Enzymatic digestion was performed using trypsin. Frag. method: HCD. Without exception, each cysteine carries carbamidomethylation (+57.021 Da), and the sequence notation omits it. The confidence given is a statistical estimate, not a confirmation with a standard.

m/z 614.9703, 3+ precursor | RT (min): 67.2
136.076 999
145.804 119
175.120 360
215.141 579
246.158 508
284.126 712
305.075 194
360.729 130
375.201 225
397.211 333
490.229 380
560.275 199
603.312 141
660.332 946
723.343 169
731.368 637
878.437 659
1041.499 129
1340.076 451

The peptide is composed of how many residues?
16 residues in total.

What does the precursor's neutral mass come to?
The value is 1841.889 Da, the product of (m/z − 1.00728) and 3.

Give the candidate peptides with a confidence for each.
LEPGELYYFAGIDEAR
Confidence: 0.99

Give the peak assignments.
136.076 (Y immonium); 660.332 (y6); 284.126 (internal EPG); 878.437 (y8); 731.368 (y7); 215.141 (a2); 246.158 (y2); 490.229 (y4); 175.120 (y1); 397.211 (b4); 375.201 (y3); 560.275 (internal PGELY); 723.343 (internal PGELYY); 603.312 (y5); 1041.499 (y9)

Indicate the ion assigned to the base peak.
m/z 136.076 corresponds to Y immonium, i.e. the immonium ion of tyrosine.

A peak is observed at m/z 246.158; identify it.
Identity of m/z 246.158: y2 - the last 2 residues (AR), charge 1+.

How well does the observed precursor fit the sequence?
Theoretical m/z = 614.9685, thus error = +3.0 ppm.